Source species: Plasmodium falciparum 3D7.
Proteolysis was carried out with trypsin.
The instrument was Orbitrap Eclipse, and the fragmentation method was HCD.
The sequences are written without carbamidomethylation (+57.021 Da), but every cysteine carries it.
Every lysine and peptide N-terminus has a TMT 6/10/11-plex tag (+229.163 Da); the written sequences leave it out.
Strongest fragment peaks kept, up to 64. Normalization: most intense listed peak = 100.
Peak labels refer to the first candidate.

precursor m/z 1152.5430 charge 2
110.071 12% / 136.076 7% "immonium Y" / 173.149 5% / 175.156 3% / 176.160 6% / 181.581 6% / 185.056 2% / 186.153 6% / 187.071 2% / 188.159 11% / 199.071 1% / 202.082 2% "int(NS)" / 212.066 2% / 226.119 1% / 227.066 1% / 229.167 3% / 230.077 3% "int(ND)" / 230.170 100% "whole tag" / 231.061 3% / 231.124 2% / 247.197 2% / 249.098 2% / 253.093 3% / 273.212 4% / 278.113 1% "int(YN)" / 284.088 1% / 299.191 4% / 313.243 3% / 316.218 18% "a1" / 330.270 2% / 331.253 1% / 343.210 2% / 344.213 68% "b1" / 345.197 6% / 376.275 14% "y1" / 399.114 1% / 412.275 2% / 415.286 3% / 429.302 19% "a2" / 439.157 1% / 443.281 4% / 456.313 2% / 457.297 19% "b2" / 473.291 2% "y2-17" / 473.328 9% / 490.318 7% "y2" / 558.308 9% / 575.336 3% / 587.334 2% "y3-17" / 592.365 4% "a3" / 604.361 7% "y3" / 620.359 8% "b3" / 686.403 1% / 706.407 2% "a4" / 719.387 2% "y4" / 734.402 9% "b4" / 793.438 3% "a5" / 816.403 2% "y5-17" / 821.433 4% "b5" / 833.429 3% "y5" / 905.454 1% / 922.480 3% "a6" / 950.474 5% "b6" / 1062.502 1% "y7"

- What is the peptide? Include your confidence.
  NIYNSEYENDNDNNK
Match probability: 0.99